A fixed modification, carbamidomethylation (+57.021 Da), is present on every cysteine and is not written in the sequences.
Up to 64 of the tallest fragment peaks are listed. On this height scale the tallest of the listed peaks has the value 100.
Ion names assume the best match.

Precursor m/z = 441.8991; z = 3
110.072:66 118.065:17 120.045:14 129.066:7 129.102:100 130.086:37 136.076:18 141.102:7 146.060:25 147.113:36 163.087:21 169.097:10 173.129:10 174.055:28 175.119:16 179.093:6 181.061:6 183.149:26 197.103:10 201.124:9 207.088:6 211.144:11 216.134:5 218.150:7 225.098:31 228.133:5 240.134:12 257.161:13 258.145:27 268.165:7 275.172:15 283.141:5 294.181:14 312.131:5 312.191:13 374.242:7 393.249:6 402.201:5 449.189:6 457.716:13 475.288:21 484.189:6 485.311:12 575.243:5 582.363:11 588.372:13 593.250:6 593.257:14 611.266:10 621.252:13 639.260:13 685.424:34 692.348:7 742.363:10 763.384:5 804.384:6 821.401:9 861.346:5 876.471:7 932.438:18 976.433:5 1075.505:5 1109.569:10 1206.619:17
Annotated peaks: 129.102 (y1-H2O), 110.072 (Imm-H), 130.086 (y1-NH3), 147.113 (y1), 685.424 (y6), 258.145 (y2-NH3), 475.288 (y4), 163.087 (a1), 932.438 (b8-H2O), 275.172 (y2), 294.181 (int(PLT-H2O)), 639.260 (b5), 257.161 (y2-H2O), 588.372 (y5), 312.191 (int(PLT)), 621.252 (b5-H2O), 611.266 (a5), 374.242 (y3), 449.189 (int(SHSH)), 484.189 (b4-H2O), 312.131 (int(SHS))
Possible peptides:
- W(+3.99)SHSHPLTVQK 90%
Mods: oxidation to kynurenine on W1
Molecular formula: C59H90N18O17
Monoisotopic mass: 1322.6731 Da
Precursor mass error: +1.8 ppm
Intensity explained: 52%
Bonds covered: 6 of 10
Protein match: SID1 transmembrane family member 1 (LOC118280242, A0A9R0F0H4)
Protein's organism: Spodoptera frugiperda
Neutral mass: 1322.675 Da
Order taken from the database: W1-H5

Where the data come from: The study's record names Spodoptera frugiperda and Trichoplusia ni. Recorded for this sample: strain: Sf21; material: cells; extract: tryptic peptides, high pH reversed-phase prefractionated; method: MaxQuant Andromeda peak list, HCD FTMS. Proteins were proteolysed with trypsin. Multiply charged fragments may be listed at their singly charged m/z, since the data were charge-deconvoluted.